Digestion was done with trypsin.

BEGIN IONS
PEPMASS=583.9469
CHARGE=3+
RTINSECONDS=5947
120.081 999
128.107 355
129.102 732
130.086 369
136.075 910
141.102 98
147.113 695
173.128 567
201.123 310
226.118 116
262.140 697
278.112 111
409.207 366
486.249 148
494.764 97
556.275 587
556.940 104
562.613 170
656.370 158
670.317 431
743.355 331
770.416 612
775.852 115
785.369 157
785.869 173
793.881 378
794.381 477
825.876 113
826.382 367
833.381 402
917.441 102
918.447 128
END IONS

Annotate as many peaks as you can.
147.113 is y1+ +K; 262.140 is y2+ +D; 409.207 is y3+ +F; 556.275 is y4+ +F; 670.317 is y5+ +N; 833.381 is y6+ +Y; 825.876 is y13++; 201.123 is b2+ +VT; 656.370 is b6+; 770.416 is b7+ +N; 917.441 is b8+ +M[Oxidation]; 129.102 is y1-H2O+; 130.086 is y1-NH3+; 793.881 is y13-CH4SO++; 173.128 is a2+; 562.613 is parent-CH4SO+++; 278.112 is internal-YN; 120.081 is imm F; 136.075 is imm Y; 794.381 is y13-CH4SO++ isotope

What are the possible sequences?
VTLRGENM[Oxidation]YNFFDK
ID confidence: confident
Other candidates: none found

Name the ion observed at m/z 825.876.
At m/z 825.876 the ion is y13++, which denotes the last 13 residues (TLRGENMYNFFDK), charge 2+.